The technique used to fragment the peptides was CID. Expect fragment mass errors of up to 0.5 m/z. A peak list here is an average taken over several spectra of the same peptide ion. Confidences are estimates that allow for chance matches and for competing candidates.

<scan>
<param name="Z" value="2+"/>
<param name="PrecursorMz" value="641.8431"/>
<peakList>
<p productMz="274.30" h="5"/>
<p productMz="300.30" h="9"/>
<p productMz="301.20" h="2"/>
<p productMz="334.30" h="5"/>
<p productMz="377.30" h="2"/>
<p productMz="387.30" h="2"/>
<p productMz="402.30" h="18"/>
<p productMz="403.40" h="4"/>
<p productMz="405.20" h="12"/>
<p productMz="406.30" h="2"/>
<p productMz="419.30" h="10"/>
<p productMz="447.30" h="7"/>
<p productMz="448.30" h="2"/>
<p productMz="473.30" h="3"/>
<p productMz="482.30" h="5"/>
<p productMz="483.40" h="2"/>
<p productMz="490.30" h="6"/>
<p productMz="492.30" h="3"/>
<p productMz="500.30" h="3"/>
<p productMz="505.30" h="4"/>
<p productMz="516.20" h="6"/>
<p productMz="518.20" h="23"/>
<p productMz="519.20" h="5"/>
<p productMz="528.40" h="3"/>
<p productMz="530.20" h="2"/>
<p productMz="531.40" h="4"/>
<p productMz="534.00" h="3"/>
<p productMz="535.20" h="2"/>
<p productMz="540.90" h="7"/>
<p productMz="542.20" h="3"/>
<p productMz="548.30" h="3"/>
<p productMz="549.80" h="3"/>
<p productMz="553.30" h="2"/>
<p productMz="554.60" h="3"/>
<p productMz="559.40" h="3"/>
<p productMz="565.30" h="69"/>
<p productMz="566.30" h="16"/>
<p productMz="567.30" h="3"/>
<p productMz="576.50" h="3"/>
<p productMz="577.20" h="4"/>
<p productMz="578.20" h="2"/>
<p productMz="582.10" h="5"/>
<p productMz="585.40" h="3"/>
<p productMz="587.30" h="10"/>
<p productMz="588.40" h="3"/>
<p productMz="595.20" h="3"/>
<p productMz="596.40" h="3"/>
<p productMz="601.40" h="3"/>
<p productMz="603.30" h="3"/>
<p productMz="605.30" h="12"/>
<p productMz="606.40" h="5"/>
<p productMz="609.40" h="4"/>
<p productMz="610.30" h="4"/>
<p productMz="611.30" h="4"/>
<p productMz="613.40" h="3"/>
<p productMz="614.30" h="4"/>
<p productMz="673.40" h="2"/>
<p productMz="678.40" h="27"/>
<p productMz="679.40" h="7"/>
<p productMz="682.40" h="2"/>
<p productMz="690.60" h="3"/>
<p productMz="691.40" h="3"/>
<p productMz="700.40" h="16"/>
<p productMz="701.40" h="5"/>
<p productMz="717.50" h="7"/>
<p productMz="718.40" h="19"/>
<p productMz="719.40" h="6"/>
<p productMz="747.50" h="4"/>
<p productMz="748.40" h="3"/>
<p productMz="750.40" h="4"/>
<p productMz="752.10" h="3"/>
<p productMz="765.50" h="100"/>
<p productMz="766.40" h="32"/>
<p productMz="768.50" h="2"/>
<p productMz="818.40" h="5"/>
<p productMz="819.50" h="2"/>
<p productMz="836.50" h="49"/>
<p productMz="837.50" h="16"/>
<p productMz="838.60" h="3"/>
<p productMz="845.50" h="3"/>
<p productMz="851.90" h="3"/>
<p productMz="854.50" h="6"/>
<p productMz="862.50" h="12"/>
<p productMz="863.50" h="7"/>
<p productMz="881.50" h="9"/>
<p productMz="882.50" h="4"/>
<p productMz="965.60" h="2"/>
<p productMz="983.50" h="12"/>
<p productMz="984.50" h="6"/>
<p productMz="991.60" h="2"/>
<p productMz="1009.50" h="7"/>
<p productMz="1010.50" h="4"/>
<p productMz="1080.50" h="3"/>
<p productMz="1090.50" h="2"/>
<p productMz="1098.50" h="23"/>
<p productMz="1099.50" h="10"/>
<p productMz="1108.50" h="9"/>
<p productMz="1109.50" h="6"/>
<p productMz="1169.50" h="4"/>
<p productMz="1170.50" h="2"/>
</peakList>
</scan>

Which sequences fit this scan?
IADFASLYQVR
Confidence: very strong, 99%

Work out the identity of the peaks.
274.30: y2, 402.30: y3, 565.30: y4, 678.40: y5, 765.50: y6, 836.50: y7, 983.50: y8, 1098.50: y9, 300.30: b3, 447.30: b4, 518.20: b5, 605.30: b6, 718.40: b7, 881.50: b8, 1009.50: b9, 1108.50: b10, 548.30: y4-NH3, 747.50: y6-H2O, 965.60: y8-H2O, 500.30: b5-H2O, 587.30: b6-H2O, 700.40: b7-H2O, 991.60: b9-H2O, 403.40: y3 13C, 448.30: b4 13C, 519.20: b5 13C, 566.30: y4 13C, 588.40: b6-H2O 13C, 606.40: b6 13C, 679.40: y5 13C, 701.40: b7-H2O 13C, 719.40: b7 13C, 766.40: y6 13C, 837.50: y7 13C, 882.50: b8 13C, 984.50: y8 13C, 1010.50: b9 13C, 1099.50: y9 13C, 1109.50: b10 13C